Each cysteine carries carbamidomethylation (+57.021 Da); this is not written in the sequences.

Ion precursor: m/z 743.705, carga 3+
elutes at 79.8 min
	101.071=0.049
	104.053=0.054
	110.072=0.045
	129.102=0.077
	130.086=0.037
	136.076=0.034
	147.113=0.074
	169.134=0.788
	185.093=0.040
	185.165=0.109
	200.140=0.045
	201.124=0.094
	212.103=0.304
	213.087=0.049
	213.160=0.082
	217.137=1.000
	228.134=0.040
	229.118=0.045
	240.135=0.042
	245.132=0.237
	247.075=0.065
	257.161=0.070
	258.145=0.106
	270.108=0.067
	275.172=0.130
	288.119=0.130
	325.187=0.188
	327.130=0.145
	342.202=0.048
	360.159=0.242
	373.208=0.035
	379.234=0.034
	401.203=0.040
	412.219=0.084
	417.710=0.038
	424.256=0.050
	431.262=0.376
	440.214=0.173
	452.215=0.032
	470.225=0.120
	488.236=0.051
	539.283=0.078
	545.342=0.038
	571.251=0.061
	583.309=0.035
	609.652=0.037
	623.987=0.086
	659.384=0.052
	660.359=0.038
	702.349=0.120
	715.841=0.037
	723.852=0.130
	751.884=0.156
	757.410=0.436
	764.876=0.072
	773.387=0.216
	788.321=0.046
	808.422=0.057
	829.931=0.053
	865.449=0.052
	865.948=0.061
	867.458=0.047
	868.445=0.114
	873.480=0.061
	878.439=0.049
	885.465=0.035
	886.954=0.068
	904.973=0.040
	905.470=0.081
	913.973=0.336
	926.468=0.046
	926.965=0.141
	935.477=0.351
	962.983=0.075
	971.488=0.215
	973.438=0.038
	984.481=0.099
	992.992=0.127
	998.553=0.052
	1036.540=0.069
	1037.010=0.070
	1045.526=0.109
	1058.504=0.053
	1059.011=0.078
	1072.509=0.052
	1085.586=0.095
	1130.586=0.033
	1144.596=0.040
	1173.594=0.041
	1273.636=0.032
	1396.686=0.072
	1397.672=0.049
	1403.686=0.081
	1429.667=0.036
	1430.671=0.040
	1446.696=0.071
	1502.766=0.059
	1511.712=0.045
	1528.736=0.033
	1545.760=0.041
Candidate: IMDPNIVGSEHYDVARGVQ(deam)K
Confidence in the match: fair
Lower-ranked matches: IMDPNIVGSEHYDVAR(cit)GVQK (speculative)
Same sequence; the site is what is uncertain.
From protein: ATP synthase F(1) complex subunit beta, mitochondrial (ATP5F1B, P06576)
Precursor neutral mass: 2228.093 Da
Ions assigned under the best match: y_1+ +K 147.113; y_6+ 659.384; y_8+ +DV 873.480; y_9+ +Y 1036.540; y_10+ +H 1173.594; y_13+ +GSE 1446.696; y_13++ 723.852; y_14+ +V 1545.760; y_14++ 773.387; y_15++ +I 829.931; y_16++ +N 886.954; y_17++ +P 935.477; y_17+++ 623.987; y_18++ +D 992.992; y_19++ +M 1058.504; b_2+ +IM 245.132; b_3+ +D 360.159; b_5+ +PN 571.251; y_1-H2O+ 129.102; y_1-NH3+ 130.086; y_2-H2O+ 258.145; y_13-NH3+ 1429.667; y_14-NH3+ 1528.736; y_14-NH3++ 764.876; y_16-NH3++ 878.439; y_17-H2O++ 926.468; y_17-NH3++ 926.965; y_18-NH3++ 984.481; a_2+ 217.137; PNI internal 325.187; DPN internal 327.130; PNIV internal 424.256; DPNI internal 440.214; imm. M 104.053; imm. H 110.072; imm. Y 136.076; y_19++ isotope 1059.011; y_13-NH3+ isotope 1430.671

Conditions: The sample comes from Homo sapiens. Sample conditions: material: saliva; clinical group: healthy; fraction: 3. The peptides result from digestion with trypsin. Fragmentation = HCD.